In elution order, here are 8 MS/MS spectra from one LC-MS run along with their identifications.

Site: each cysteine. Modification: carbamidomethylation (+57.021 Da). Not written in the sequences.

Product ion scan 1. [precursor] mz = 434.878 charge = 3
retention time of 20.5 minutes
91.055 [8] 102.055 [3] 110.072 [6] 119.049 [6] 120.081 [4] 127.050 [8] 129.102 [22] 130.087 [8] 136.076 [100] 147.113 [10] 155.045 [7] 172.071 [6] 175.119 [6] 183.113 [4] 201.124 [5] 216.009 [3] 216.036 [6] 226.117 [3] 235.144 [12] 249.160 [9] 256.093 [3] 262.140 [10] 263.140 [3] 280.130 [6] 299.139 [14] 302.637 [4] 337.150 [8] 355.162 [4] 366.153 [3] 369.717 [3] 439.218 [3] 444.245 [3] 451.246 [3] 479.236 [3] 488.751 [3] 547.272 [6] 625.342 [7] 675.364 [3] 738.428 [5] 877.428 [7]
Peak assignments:
129.102: y1-H2O
130.087: y1-NH3
136.076: imm Y
147.113: y1
235.144: YV-CO internal
262.140: y2
263.140: YV internal
299.139: a2
439.218: y8^2
444.245: SDKL internal
488.751: y9^2
547.272: y5
675.364: y6
877.428: y8
Peptide: YYVSDKLGDDK, high

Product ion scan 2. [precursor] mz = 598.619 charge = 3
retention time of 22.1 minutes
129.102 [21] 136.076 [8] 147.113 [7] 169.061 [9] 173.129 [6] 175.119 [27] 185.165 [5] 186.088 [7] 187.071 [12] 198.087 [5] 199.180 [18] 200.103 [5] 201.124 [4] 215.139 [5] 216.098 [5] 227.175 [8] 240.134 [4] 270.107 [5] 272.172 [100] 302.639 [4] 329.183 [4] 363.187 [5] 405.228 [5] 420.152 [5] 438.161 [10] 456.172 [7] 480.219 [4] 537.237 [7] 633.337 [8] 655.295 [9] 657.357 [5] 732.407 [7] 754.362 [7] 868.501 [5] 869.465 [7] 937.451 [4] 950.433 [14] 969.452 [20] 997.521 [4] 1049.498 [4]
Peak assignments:
169.061: b2-H2O
173.129: TV-CO internal
175.119: y1
186.088: GQ internal
187.071: b2
201.124: TV internal
216.098: a3
272.172: y2
456.172: b5-H2O
480.219: HNLD internal
937.451: y8
Peptide: EGGETVGQVEGHNLDPR, fairly high

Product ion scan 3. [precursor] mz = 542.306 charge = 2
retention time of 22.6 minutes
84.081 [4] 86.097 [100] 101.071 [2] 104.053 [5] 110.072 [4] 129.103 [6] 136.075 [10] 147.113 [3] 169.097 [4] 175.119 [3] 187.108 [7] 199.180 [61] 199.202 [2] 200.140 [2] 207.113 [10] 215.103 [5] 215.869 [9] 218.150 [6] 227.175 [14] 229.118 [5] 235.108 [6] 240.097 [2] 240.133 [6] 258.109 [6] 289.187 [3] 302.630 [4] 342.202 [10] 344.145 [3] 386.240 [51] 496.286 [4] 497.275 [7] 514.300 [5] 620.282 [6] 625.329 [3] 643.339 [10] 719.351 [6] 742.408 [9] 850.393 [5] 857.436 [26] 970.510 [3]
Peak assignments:
84.081: imm K-NH3
86.097: imm L/I
101.071: imm Q
129.103: y1-H2O
147.113: y1
169.097: PA internal
187.108: DV-CO internal
199.180: a2
200.140: y2-H2O
215.103: DV internal
218.150: y2
227.175: b2
229.118: LD internal
240.097: EQ-H2O internal
240.133: PAA internal
258.109: EQ internal
289.187: y3
342.202: b3
344.145: DVE internal
386.240: y4
497.275: y5-NH3
514.300: y5
625.329: y6-H2O
643.339: y6
742.408: y7
857.436: y8
Peptide: LLDVEQPAAK, high

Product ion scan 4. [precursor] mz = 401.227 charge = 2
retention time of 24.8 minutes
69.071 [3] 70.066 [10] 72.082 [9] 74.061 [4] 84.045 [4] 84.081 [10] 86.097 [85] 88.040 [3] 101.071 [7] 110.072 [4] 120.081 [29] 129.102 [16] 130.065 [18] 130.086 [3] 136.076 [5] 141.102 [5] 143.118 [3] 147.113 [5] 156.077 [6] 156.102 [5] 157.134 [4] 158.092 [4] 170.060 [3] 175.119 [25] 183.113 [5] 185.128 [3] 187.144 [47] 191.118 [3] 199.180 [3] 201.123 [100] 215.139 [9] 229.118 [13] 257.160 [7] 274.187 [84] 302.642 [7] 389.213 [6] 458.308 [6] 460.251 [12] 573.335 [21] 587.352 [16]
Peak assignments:
72.082: imm V
86.097: imm L/I
88.040: a1
157.134: IA-CO internal
158.092: y1-NH3
175.119: y1
185.128: IA internal
201.123: a2
229.118: b2
257.160: y2-NH3
274.187: y2
389.213: y3
460.251: y4
573.335: y5
Peptide: DIIADVR, high

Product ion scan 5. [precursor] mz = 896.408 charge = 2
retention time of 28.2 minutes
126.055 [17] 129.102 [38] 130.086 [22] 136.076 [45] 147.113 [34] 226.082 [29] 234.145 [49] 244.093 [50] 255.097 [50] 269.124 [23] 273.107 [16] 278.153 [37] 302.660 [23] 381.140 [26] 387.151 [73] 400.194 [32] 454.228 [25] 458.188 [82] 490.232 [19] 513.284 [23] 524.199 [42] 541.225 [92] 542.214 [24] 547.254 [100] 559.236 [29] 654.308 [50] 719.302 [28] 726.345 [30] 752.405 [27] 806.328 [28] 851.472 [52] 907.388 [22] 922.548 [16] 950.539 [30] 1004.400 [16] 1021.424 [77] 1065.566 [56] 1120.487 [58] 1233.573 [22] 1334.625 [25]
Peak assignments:
129.102: y1-H2O
130.086: y1-NH3
147.113: y1
226.082: EN-H2O internal
244.093: EN internal
255.097: b2-H2O
273.107: b2
278.153: y2
387.151: b3
458.188: b4
490.232: y4
541.225: b5-H2O
542.214: b5-NH3
547.254: y5
559.236: b5
654.308: b6-H2O
719.302: y7
806.328: y8
907.388: y9
1004.400: y10-NH3
1021.424: y10
1120.487: y11
1233.573: y12
1334.625: y13
Peptide: [+42.0106]-TENATLVNTSGDGPDMK, high

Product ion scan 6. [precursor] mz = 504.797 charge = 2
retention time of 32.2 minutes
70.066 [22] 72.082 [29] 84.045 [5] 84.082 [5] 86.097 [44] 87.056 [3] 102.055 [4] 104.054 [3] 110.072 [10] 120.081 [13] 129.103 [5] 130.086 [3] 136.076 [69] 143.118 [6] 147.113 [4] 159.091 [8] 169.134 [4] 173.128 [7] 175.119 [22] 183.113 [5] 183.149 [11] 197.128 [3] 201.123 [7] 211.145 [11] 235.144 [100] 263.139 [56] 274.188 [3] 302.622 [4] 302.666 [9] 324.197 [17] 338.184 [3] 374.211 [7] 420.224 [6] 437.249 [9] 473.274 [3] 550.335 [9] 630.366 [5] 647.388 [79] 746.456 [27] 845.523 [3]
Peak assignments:
70.066: imm P
72.082: imm V
86.097: imm L/I
136.076: imm Y
169.134: VP-CO internal
175.119: y1
183.149: PL-CO internal
197.128: VP internal
211.145: PL internal
235.144: a2
263.139: b2
274.188: y2
324.197: y5^2
374.211: PLY internal
420.224: y3-NH3
437.249: y3
473.274: VPLY internal
550.335: y4
630.366: y5-NH3
647.388: y5
746.456: y6
845.523: y7
Peptide: YVVPLYVR, high

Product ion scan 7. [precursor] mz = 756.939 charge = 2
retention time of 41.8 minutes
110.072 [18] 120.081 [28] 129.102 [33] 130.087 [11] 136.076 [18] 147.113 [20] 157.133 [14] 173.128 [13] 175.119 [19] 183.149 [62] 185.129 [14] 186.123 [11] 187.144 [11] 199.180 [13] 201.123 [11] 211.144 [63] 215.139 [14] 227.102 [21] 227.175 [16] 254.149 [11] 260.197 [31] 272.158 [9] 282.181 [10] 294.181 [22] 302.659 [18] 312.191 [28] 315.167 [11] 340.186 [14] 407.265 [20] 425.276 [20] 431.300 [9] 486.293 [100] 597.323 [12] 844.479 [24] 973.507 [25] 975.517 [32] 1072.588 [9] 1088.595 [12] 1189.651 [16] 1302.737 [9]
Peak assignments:
129.102: y1-H2O
130.087: y1-NH3
147.113: y1
173.128: TV-CO internal
183.149: a2
187.144: LT-CO internal
201.123: TV internal
211.144: b2
215.139: LT internal
227.102: PE internal
254.149: ATV-H2O internal
260.197: y2
272.158: ATV internal
294.181: PLT-H2O internal
312.191: PLT internal
340.186: PEL internal
407.265: b4-H2O
425.276: b4
486.293: y4
844.479: y8
975.517: y9
1088.595: y10
1189.651: y11
1302.737: y12
Peptide: LPLTLMSATVPELK, high

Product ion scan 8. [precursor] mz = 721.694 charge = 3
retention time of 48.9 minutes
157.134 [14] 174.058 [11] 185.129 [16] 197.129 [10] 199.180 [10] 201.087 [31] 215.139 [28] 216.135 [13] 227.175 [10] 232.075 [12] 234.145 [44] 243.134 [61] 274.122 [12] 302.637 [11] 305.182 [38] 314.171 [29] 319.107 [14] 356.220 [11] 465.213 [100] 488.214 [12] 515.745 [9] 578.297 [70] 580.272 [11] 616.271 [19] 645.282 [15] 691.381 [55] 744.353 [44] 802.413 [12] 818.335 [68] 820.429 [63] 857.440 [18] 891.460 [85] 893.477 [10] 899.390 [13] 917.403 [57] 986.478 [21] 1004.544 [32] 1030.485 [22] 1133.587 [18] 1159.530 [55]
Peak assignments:
157.134: LA-CO internal
174.058: b1
185.129: LA internal
199.180: LL-CO internal
201.087: AE internal
215.139: LE-CO internal
216.135: y2-H2O
227.175: LL internal
232.075: CA internal
234.145: y2
243.134: LE internal
274.122: LC internal
305.182: y3
314.171: ELA internal
319.107: CAS internal
356.220: LEL internal
465.213: y4
488.214: b4
515.745: b9^2
578.297: y5
580.272: b10^2
616.271: b5
691.381: y6
802.413: y7-H2O
818.335: b7
820.429: y7
891.460: y8
899.390: b8-H2O
917.403: b8
1004.544: y9
1030.485: b9
1133.587: y10
1159.530: b10
Peptide: [+42.0106]-MKGEQSDVLELAELLCASK, high

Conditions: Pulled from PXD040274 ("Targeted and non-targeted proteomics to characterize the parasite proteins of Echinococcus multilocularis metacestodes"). The sample under study is from Echinococcus multilocularis. Experimental condition: material: metacestode vesicle tissue; method: nanoLC C18, Q Exactive, data-dependent label-free. Digestion: trypsin. The peptide ions were fragmented by HCD.